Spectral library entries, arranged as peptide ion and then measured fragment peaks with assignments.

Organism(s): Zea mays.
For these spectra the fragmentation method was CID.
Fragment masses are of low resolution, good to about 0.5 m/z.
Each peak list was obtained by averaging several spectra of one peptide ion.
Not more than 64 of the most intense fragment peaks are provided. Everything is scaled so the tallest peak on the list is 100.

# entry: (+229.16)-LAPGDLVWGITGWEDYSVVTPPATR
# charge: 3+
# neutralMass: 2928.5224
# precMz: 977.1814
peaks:
343.08: 2.6 (b1)
376.31: 4.6
414.19: 6.0 (b2)
523.41: 4.1
541.45: 55.9 (y5)
544.34: 5.4
555.41: 4.5
603.41: 2.5 (y11^2)
642.31: 31.1 (y6)
648.59: 2.5
663.55: 3.0
664.63: 4.0
691.37: 7.1
723.34: 4.2 (y7-H2O)
732.50: 3.6
739.74: 3.1
741.60: 7.6
750.36: 3.8
770.56: 3.0
798.39: 3.4 (b13^2)
852.66: 3.2
877.61: 3.7 (b7-H2O)
882.56: 2.5
895.47: 10.5 (b7)
905.89: 2.8
909.31: 3.8
914.99: 2.8
920.24: 4.7
926.83: 5.1
934.89: 3.3
948.63: 2.6
1001.86: 10.8 (b16^2)
1036.30: 7.2
1081.51: 3.2 (b8)
1085.90: 28.0 (b18-H2O^2)
1086.59: 2.9
1094.30: 3.3
1095.07: 7.6 (b18^2)
1100.46: 4.0
1101.61: 2.7
1128.08: 3.0
1138.41: 2.6 (b9)
1144.36: 62.6 (b19^2)
1145.12: 4.8
1173.18: 2.8
1185.96: 3.3
1194.90: 100.0 (b20^2)
1196.25: 4.6
1204.54: 3.9
1214.50: 5.0
1220.50: 2.5
1250.22: 2.5
1251.33: 4.6
1251.95: 6.5
1261.86: 10.6
1262.91: 7.9
1276.55: 3.8
1352.97: 5.7
1364.67: 3.0
1393.61: 2.9
1409.82: 2.5 (b12)
1496.96: 3.1
1595.44: 6.9
1975.89: 2.6
$$$$
Certainty: very high

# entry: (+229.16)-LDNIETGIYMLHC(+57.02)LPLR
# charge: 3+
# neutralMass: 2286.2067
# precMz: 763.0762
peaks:
385.38: 21.6 (y3)
398.42: 19.1 (y6^2)
458.42: 14.2
473.30: 23.9
477.82: 37.0
478.49: 13.1
487.10: 12.0
498.40: 28.3 (y4)
534.60: 12.4
543.00: 12.7
572.34: 22.7 (b3)
580.57: 19.6
594.14: 22.6
602.10: 16.4 (y9^2)
624.81: 23.5 (b9^2)
650.55: 22.4
651.34: 10.8
657.86: 11.0
658.49: 51.0 (y10^2 or y5)
659.43: 26.3
667.88: 13.6
685.52: 30.9 (b4)
707.89: 14.3
723.41: 10.5
724.33: 32.1
729.57: 23.2
731.31: 12.8
781.77: 21.3
782.46: 12.6
795.42: 100.0 (y6)
796.50: 45.9 (y6 13C)
810.16: 49.4
811.02: 10.8
814.43: 24.2 (b5)
815.47: 19.8
816.44: 14.9
834.96: 87.4
835.76: 37.1
845.08: 18.6
881.80: 13.9
895.23: 17.3
896.19: 17.8
908.51: 60.3 (y7)
909.54: 21.1 (y7 13C)
915.63: 15.1 (y15^2 or b6)
927.62: 13.6
951.80: 16.3
952.65: 25.4
954.73: 10.9
972.42: 54.9
973.55: 35.4
1039.47: 27.3 (y8)
1040.47: 21.4 (y8 13C)
1057.24: 17.6 (b16^2)
1085.64: 55.0 (b8)
1086.63: 25.5 (b8 13C)
1202.59: 31.1 (y9)
1203.69: 26.4 (y9 13C)
1204.67: 10.3
1248.65: 11.8 (b9)
1249.73: 13.9
1379.40: 14.0
1380.55: 10.2
1492.80: 22.0 (b11)
$$$$
Certainty: very high

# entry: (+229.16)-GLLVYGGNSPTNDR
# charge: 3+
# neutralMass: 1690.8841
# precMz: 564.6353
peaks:
280.23: 2.8
290.26: 3.9 (y2)
298.21: 2.7
301.73: 13.0 (y5^2)
316.34: 2.4
336.15: 24.1
387.92: 3.9
392.26: 5.4
393.44: 12.1 (y7-H2O^2)
400.38: 2.6 (b2)
404.28: 4.4 (y3)
416.77: 15.7 (b6^2)
422.01: 5.6
430.79: 5.2 (y8^2)
441.61: 4.8
443.26: 4.3
444.41: 3.0
445.25: 4.3
450.59: 32.9
459.29: 15.1 (y9^2)
461.35: 5.1
479.19: 4.6
501.37: 2.9
502.40: 3.0 (b8^2)
505.40: 4.4 (y4)
513.42: 15.9 (b3)
518.51: 9.2
523.21: 6.1
527.76: 12.3
532.05: 34.5
536.86: 34.5 (b9-H2O^2)
537.55: 4.9
584.34: 3.6 (y5-H2O)
602.33: 95.7 (y5)
603.35: 4.5 (y5 13C)
611.71: 7.2
612.44: 100.0 (b4)
613.52: 2.6 (b4 13C)
627.61: 4.1
671.40: 4.9 (y6-H2O)
688.73: 2.8
689.43: 16.2 (y6)
693.09: 4.8
701.74: 3.0
750.52: 5.7
774.99: 13.7
775.63: 36.8 (b5)
785.37: 6.8 (y7-H2O)
786.45: 2.6 (y7-H2O 13C)
803.62: 6.0
832.42: 14.9 (b6)
842.40: 5.1 (y8-H2O)
843.44: 4.6
860.36: 4.6 (y8)
882.43: 3.5
889.55: 19.0 (b7)
899.48: 10.0
900.41: 8.8
917.47: 8.3 (y9)
1003.57: 11.1 (b8)
1062.57: 3.7
1063.66: 2.7
1072.65: 5.0 (b9-H2O)
1090.53: 3.9
$$$$
Certainty: very high